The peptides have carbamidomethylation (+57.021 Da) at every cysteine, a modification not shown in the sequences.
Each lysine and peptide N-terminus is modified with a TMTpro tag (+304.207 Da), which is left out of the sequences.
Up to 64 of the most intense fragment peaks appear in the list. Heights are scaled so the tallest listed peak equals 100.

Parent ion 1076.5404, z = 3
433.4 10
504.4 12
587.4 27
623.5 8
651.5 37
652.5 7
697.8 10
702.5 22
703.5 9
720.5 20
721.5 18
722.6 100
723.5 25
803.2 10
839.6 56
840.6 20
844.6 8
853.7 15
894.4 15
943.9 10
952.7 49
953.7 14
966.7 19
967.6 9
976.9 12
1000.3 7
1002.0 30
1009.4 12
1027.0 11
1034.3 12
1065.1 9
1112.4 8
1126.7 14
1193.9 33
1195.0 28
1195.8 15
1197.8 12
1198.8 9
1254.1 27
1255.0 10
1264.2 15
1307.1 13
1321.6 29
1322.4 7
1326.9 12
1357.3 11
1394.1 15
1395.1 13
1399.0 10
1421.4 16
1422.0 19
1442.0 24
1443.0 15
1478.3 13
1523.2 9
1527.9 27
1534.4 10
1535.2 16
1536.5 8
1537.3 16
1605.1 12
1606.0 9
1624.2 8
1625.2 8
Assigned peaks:
y5	587.4
y6	702.5
y7	839.6
y8	952.7
y10	1193.9
y12 2+	697.8
y15 2+	894.4
b1	433.4
b2	504.4
b3	651.5
b4	722.6
b6	966.7
b7	1126.7
b8	1197.8
b9	1326.9
b12 2+	853.7
b20 2+	1321.6
b22 2+	1421.4
b12-H2O 2+	844.6
a3	623.5
b3 isotope	652.5
y6 isotope	703.5
b4 isotope	723.5
y7 isotope	840.6
y8 isotope	953.7
b6 isotope	967.6
y10 isotope	1195.0
b8 isotope	1198.8
Potential peptides:
1. QAFAPFCAEDYTESLLQLHDAEIVR (0.99)
PTMs: only the fixed ones; Elemental formula: C138[13C]7H220N34[15N]2O45S; Mass error: +2.0 ppm; Share of listed intensity explained: 56%; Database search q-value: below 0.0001; Protein match: Protein regulator of cytokinesis 1 (PRC1, O43663); Protein positions: 316-340; Taxon: Homo sapiens; Order not fixed by the main ion series: P5-F6, Y11-T12, S14-L15, L16-Q17, A21-E22, I23-R25

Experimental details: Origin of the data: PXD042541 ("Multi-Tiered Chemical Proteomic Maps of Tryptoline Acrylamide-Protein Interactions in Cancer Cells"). Taxonomy: Homo sapiens. Recorded for this sample: strain: Ramos; material: cells. Digestion: trypsin. Dissociation method: CID. Fragments were measured at unit resolution, so match them within 0.5 m/z.